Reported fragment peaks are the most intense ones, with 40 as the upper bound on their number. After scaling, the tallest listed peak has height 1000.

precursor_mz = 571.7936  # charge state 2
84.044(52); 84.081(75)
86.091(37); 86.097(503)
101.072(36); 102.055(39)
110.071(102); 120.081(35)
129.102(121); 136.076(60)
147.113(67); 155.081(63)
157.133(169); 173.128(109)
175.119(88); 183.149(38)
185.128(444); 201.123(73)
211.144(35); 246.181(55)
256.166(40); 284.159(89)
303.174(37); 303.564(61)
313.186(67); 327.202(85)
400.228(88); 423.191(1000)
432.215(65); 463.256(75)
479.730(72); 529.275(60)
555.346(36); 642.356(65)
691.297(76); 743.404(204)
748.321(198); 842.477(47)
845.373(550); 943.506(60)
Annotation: y1 (175.12) | y3 (303.17) | y4 (432.22) | y7 (691.30) | y8 (748.32) | y9 (845.37) | y9++ (423.19) | y10++ (479.73) | b2 (185.13) | a2 (157.13) | int(PG) (155.08) | int(LP-CO) (183.15) | int(LP) (211.14) | immonium E-H2O (84.04) | immonium L/I (86.10) | immonium E (102.06)
Candidate: ALLPGGSDEAGR
Confidence in the match: high, 99%
Modifications: none
Monoisotopic mass: 1141.5728 Da
Precursor mass error: -0.1 ppm
Share of listed intensity explained: 66%
Bonds covered: 7 of 11
Species: Bos taurus
Observed mass: 1141.573 Da
Order not shown by the fragments: A1-L2, G6-D8, A10-G11
Further peaks fit a co-eluting peptide: TVTVTLEPAGR/2 at m/z 572.32, with b2 (201.12) | y4 (400.23) | y5 (529.28) | y6 (642.36) | y7 (743.40) | y8 (842.48)

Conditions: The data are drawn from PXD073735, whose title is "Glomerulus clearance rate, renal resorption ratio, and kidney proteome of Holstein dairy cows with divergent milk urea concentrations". The biological source of the sample is Bos taurus. Experimental condition: strain: German Holstein; material: kidney cortex and medulla; medium: total mixed ration, 15% crude protein. Enzyme: trypsin. Analysis was carried out on Q Exactive HF.